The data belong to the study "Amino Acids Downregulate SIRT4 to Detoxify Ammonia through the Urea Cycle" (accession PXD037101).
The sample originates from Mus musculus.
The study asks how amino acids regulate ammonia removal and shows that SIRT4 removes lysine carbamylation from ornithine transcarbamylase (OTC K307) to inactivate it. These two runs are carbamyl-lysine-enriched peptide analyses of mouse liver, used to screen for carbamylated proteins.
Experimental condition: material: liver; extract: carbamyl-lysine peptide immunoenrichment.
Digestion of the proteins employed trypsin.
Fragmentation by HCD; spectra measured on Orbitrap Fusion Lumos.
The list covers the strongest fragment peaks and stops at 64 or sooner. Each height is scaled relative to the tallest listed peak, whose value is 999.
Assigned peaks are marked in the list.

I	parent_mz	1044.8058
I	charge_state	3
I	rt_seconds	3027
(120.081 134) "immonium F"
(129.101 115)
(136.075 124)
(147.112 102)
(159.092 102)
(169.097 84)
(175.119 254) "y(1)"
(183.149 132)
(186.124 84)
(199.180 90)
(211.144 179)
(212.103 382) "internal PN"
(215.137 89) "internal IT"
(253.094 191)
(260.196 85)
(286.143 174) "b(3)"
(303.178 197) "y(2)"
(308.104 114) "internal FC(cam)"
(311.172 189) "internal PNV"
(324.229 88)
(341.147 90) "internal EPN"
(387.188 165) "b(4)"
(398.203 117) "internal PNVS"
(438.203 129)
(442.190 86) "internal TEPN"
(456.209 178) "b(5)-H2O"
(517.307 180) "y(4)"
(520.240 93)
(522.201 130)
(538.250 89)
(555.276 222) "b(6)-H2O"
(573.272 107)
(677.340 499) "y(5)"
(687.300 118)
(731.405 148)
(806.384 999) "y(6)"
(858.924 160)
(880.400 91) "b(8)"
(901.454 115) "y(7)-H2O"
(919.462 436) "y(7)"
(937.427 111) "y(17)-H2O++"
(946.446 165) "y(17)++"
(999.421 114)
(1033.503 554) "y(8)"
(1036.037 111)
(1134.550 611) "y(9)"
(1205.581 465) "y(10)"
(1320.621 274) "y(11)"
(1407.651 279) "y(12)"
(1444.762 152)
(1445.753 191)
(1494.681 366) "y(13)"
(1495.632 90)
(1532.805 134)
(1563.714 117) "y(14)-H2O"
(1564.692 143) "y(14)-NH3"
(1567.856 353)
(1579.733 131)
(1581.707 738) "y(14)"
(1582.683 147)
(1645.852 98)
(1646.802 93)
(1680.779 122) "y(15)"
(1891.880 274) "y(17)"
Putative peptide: GDITSVFC(cam)MTEPNVSSSDATNIEC(cam)TIQR (very strong, 99%)
Elemental formula: C127H206N36O50S3
Mass error: +3.5 ppm
Matched intensity: 69%
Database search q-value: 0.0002
Protein: Acyl-CoA dehydrogenase family member 11 (Acad11, Q80XL6)
Protein positions: 497-524
Organism: Mus musculus
Precursor neutral mass: 3131.396 Da
Residues the ladder does not order: G1-I3, S5-C8, M9-E11, P12-N13, T25-I26